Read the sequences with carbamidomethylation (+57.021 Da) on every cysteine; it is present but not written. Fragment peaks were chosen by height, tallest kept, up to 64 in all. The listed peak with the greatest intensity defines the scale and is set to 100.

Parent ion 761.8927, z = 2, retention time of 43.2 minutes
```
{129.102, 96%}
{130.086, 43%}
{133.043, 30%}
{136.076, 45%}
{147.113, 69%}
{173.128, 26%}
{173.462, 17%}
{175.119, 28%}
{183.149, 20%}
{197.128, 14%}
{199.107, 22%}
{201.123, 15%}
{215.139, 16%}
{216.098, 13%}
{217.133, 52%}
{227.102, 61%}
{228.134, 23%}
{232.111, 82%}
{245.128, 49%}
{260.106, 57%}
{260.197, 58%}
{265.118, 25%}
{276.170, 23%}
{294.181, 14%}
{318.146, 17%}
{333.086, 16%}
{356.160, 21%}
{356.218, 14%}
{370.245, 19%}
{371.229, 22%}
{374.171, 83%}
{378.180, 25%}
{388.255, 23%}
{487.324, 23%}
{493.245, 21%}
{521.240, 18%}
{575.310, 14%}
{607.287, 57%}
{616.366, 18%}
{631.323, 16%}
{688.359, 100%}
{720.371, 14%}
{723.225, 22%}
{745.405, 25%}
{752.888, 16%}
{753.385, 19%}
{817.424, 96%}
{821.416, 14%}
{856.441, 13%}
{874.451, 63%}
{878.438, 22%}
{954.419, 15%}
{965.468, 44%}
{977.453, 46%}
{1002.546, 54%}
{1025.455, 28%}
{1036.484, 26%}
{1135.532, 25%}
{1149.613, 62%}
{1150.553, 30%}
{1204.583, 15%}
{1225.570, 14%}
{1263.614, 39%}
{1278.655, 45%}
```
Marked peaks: 147.113: y1 | 260.197: y2 | 388.255: y3 | 487.324: y4 | 616.366: y5 | 745.405: y6 | 874.451: y7 | 1002.546: y8 | 1149.613: y9 | 575.310: y9^2 | 1278.655: y10 | 688.359: y11^2 | 245.128: b2 | 374.171: b3 | 521.240: b4 | 1135.532: b9 | 129.102: y1-H2O | 130.086: y1-NH3 | 370.245: y3-H2O | 371.229: y3-NH3 | 856.441: y7-H2O | 356.160: b3-H2O | 631.323: b5-H2O | 217.133: a2 | 493.245: a4 | 752.888: parent-H2O^2 | 753.385: parent-NH3^2 | 199.107: int(PE-CO) | 227.102: int(PE) | 228.134: int(VQ) | 276.170: int(FK)
Sequences that fit:
  FPEFKEEEVQLK (prob. 0.99)
Modified residues: none | Elemental formula: C71H107N15O22 | Monoisotopic mass: 1521.7715 Da | Precursor mass error: -0.4 ppm | Intensity explained: 56% | Backbone bonds with an ion: 11 of 11 | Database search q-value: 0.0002

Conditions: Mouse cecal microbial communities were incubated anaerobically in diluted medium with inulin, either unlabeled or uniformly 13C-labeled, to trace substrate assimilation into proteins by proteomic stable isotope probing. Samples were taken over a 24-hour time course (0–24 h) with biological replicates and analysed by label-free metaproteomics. The peptides come from proteins digested with trypsin. Note that the data were acquired on Orbitrap Fusion with HCD fragmentation.